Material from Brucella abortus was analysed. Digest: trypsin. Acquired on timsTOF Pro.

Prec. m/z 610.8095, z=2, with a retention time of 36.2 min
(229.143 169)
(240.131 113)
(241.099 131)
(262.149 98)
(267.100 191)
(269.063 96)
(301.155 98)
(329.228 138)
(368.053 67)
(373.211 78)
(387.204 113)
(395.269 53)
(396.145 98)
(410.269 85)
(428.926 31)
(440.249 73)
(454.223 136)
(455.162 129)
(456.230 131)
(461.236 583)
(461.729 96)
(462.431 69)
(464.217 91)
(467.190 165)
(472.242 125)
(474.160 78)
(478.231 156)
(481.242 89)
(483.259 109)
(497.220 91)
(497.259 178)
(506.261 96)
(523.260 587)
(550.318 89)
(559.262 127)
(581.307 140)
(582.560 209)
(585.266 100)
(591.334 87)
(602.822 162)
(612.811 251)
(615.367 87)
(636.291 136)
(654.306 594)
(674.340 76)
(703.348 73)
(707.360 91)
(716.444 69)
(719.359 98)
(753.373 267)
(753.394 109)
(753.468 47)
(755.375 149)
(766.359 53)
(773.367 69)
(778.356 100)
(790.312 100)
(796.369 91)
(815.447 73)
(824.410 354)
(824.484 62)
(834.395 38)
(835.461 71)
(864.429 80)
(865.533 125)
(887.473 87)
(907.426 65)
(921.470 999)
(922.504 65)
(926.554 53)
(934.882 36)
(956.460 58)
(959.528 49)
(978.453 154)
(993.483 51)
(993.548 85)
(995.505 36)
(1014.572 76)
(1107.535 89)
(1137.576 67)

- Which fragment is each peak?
  262.149 is y2 +SR, 523.260 is y5 +GGF, 654.306 is y6 +M, 753.373 is y7 +V, 824.410 is y8 +A, 921.470 is y9 +P, 461.236 is y9^2, 1107.535 is y11 +DA, 755.375 is b8, 636.291 is y6-18, 456.230 is internal-PAVMG

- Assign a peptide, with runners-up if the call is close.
  LDAPAVMGGFSR
Match probability: 0.99
Next best: n/a